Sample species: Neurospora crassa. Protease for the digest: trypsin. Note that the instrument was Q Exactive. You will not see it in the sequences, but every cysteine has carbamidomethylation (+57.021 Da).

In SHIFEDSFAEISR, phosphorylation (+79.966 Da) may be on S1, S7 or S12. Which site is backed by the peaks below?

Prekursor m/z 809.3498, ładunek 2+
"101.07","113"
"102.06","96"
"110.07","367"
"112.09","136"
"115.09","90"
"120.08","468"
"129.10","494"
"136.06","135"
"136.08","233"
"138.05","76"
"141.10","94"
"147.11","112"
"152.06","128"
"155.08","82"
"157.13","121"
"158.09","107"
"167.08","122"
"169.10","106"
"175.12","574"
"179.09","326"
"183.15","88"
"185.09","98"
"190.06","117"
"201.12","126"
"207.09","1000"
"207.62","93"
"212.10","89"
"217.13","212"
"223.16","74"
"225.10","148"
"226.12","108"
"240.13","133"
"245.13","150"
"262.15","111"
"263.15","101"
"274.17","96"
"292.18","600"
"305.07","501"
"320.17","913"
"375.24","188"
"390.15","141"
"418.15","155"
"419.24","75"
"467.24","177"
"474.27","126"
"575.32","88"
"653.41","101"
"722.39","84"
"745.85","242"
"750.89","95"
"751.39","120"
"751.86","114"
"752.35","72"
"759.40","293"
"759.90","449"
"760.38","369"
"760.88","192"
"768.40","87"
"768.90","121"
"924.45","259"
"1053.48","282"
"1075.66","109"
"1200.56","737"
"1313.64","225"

For b2 at 305.07, y9 at 1053.48 and y10 at 1200.56, S1 gives a match and placement on S7 gives none. The observation of b2 at 305.07, y9 at 1053.48 and y10 at 1200.56 is consistent with S1 and inconsistent with S12. With the modification at S1, the peptide reads S[Phospho]HIFEDSFAEISR.

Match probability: 99%
Interpreted peaks: immonium E 102.06, immonium H 110.07, immonium R-17 112.09, immonium F 120.08, y1-17 158.09, y1 175.12, internal-IS 201.12, b2-98 207.09, y2-17 245.13, y2 262.15, b2 305.07, b3-98 320.17, y3 375.24, a3 390.15, b3 418.15, b4-98 467.24, y5 575.32, y8 924.45, y9 1053.48, y10 1200.56, y11 1313.64